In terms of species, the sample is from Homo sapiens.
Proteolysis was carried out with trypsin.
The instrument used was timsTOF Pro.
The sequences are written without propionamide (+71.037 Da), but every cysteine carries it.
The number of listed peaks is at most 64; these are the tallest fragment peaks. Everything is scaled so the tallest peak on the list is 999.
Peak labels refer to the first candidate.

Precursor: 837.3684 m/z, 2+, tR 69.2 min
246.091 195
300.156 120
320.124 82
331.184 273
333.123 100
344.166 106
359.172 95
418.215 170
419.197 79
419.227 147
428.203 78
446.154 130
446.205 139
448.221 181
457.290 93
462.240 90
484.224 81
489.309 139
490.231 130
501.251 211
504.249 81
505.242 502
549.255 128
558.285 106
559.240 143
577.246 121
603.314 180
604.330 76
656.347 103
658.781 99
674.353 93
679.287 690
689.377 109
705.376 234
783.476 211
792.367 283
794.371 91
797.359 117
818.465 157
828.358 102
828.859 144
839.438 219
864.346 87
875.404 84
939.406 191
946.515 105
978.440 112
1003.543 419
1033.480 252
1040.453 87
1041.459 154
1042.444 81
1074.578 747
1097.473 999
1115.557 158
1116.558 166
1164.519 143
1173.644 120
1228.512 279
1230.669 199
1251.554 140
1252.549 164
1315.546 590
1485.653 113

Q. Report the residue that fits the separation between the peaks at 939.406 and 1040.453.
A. The match is threonine (T): gap 101.047, residue mass 101.048.

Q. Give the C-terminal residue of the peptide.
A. That is lysine (K).

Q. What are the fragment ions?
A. y3+ at 448.221; y4+ at 505.242; y5+ at 679.287; y6+ at 792.367; y7+ at 939.406; y8+ at 1040.453; y9+ at 1097.473; y10+ at 1228.512; y11+ at 1315.546; y13+ at 1485.653; b3+ at 246.091; b4+ at 359.172; b5+ at 446.205; b6+ at 577.246; y7-CH4SO+ at 875.404; y9-CH4SO+ at 1033.480; y10-CH4SO+ at 1164.519; y11-CH4SO+ at 1251.554; b6-H2O+ at 559.240; b9-H2O+ at 864.346; a5+ at 418.215; a6+ at 549.255; precursor-H2O++ at 828.358; int GTM(ox)I at 419.197; precursor-H2O++ iso1 at 828.859; y11-CH4SO+ iso1 at 1252.549

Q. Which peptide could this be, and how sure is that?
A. GMGLSMGTM(ox)ICGWDK
Estimated probability: 99%

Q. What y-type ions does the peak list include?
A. y3, y4, y5, y6, y7, y8, y9, y10, y11 and y13.

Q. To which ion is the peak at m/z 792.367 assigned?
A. The ion y6+ gives the peak at m/z 792.367; it corresponds to the last 6 residues (ICGWDK), charge 1+.